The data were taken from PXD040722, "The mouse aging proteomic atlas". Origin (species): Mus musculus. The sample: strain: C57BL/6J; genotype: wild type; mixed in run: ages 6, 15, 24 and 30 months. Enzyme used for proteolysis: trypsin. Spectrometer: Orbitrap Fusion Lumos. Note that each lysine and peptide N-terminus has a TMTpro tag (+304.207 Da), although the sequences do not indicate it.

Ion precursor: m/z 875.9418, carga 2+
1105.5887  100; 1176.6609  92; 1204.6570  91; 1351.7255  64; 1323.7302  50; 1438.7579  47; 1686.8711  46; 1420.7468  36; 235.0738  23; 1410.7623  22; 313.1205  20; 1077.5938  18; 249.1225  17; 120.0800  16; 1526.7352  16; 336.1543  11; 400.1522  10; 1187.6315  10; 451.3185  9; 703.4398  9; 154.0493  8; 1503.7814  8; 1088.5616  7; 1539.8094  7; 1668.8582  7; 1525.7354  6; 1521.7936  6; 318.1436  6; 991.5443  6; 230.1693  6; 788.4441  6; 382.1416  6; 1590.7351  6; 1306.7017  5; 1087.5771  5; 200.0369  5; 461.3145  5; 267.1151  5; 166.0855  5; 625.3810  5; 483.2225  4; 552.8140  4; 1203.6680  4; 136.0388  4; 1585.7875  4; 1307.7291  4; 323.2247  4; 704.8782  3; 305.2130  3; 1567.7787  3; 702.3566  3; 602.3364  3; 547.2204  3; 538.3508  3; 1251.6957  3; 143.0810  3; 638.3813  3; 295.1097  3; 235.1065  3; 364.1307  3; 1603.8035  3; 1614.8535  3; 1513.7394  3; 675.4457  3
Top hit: RIEGGSSNVFSM(ox)F
Posterior probability: 99%
Monoisotopic mass: 1749.8681 Da; Precursor mass error: +0.6 ppm; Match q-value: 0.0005; Observed mass: 1749.869 Da; Order taken from the database: I2-E3, G4-S7
Peak labels: y1 at 166.0855, y2 at 313.1205, y3 at 400.1522, y4 at 547.2204, b1 at 461.3145, b3 at 703.4398, b7 at 991.5443, b8 at 1105.5887, b9 at 1204.6570, b10 at 1351.7255, b11 at 1438.7579, b12 at 1585.7875, y2-CH4SO at 249.1225, y2-H2O at 295.1097, y3-CH4SO at 336.1543, y3-H2O at 382.1416, y4-CH4SO at 483.2225, b8-H2O at 1087.5771, b8-NH3 at 1088.5616, b9-NH3 at 1187.6315, b11-H2O at 1420.7468, b12-CH4SO at 1521.7936, b12-H2O at 1567.7787, a3 at 675.4457, a8 at 1077.5938, a9 at 1176.6609, a10 at 1323.7302, a11 at 1410.7623, internal-SM(ox) at 235.0738, internal-FS at 235.1065, immonium F at 120.0800, tag ion at 305.2130